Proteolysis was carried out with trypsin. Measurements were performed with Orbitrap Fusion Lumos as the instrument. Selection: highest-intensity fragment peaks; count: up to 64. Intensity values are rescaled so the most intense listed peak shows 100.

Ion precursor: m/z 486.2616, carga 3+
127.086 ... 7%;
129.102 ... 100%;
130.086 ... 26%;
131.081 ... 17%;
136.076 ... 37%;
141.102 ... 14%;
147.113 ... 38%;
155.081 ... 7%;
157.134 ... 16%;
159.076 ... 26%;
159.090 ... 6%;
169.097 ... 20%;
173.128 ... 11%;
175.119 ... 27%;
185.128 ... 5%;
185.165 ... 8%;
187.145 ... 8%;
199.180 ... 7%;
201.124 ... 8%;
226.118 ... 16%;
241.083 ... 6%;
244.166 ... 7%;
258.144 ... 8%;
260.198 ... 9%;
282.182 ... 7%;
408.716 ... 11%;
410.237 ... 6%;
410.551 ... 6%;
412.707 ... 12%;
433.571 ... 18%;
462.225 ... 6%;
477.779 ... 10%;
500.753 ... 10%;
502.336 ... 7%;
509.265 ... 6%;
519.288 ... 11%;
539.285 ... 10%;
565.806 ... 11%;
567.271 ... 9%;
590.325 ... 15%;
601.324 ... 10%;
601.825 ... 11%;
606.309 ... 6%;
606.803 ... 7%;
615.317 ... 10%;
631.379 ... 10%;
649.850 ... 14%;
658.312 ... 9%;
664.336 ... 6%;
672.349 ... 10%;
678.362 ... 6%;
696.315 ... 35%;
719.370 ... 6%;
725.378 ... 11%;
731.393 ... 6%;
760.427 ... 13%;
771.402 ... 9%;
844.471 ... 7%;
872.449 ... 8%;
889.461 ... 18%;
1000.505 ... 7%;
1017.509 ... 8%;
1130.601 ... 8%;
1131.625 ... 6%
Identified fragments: 129.102 -> y1-H2O, 147.113 -> y1, 159.076 -> b2, 130.086 -> y1-NH3, 433.571 -> y11^3, 889.461 -> y7, 131.081 -> a2, 226.118 -> internal GPA, 649.850 -> y11^2, 760.427 -> y6, 565.806 -> y9^2, 601.825 -> y10^2 iso1, 601.324 -> y10^2, 539.285 -> internal PALQE, 631.379 -> y5, 500.753 -> y8-NH3^2, 260.198 -> y2, 1130.601 -> y9, 1017.509 -> y8, 1000.505 -> y8-NH3, 282.182 -> internal PAL, 502.336 -> y4, 509.265 -> y8^2, 410.237 -> internal PALQ, 678.362 -> y12^2
Candidates, best first:
* TGPALQEEENKIK	firm, 99%
Mods: none; Theoretical neutral mass: 1455.7569 Da; Precursor error: +4.1 ppm; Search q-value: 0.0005; Neutral mass: 1455.763 Da; Order taken from the database: N10-K11